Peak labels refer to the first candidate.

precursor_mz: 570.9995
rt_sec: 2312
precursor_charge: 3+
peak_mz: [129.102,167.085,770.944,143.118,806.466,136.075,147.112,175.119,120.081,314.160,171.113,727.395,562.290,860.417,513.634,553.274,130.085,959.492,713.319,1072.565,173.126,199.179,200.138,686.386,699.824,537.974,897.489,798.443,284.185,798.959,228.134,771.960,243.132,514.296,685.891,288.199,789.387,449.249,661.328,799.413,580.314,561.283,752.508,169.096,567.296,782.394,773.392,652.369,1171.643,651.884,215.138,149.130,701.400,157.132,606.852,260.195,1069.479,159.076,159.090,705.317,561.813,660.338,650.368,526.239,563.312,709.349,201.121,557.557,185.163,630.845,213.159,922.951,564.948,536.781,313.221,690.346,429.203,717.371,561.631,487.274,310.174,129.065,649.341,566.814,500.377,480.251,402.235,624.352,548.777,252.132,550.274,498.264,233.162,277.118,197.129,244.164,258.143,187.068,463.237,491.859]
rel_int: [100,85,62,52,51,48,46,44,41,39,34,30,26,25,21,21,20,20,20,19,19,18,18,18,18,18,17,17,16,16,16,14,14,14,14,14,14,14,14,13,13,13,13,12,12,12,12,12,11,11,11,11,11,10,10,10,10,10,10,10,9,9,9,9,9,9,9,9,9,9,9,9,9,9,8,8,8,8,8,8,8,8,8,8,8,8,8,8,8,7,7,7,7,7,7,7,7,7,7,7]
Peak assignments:
  129.102 y1-H2O
  770.944 y14++
  143.118 a2
  806.466 y15++
  136.075 imm. Y
  147.112 y1
  171.113 b2
  860.417 y7
  130.085 y1-NH3
  959.492 y8
  1072.565 y9
  200.138 a3
  537.974 y15+++
  228.134 b3
  514.296 y14+++
  685.891 y12++
  789.387 y6
  661.328 y5
  752.508 b8
  1171.643 y10
  651.884 b13++
  650.368 y11++
  313.221 int IAK
  310.174 y2
  480.251 y8++
Hits:
- VAGIAKVLVAQHDVYK (0.99)
PTMs: none
Precursor error: -3.6 ppm
Share of listed intensity explained: 39%
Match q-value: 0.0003
Protein's organism: Homo sapiens
Measured neutral mass: 1709.977 Da

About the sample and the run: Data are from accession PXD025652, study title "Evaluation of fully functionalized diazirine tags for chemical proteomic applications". Organism of origin: Homo sapiens. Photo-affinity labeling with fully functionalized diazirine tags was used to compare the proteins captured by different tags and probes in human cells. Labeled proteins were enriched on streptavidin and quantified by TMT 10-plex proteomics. The enzyme used for digestion was trypsin. These are HCD spectra acquired on Orbitrap Fusion Lumos.